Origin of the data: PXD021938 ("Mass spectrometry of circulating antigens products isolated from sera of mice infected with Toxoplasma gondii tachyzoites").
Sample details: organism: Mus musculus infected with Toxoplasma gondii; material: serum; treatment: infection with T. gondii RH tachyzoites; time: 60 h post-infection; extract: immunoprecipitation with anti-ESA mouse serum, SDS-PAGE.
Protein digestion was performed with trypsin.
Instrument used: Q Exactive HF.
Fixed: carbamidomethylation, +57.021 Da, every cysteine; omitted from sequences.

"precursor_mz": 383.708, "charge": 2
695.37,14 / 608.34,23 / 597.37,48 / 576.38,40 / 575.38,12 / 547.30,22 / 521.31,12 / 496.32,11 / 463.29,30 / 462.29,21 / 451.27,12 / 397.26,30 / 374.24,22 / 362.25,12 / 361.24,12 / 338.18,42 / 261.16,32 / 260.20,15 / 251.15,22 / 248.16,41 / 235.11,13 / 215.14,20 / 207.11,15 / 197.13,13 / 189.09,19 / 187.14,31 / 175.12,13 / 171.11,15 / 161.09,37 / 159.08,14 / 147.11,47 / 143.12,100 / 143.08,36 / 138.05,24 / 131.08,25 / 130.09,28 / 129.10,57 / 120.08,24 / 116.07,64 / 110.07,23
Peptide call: ASSFLNK (prob. 99%)
PTMs: none
Molecular formula: C34H55N9O11
Monoisotopic mass: 765.4021 Da
Bond coverage: 6 of 6
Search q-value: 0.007
Precursor neutral mass: 765.401 Da
Order not shown by the fragments: none
Peak identities: F immonium (120.08); y1-H2O (129.10); y1-NH3 (130.09); a2 (131.08); y1 (147.11); b2 (159.08); y2 (261.16); y3 (374.24); y4 (521.31); y5 (608.34); y6 (695.37)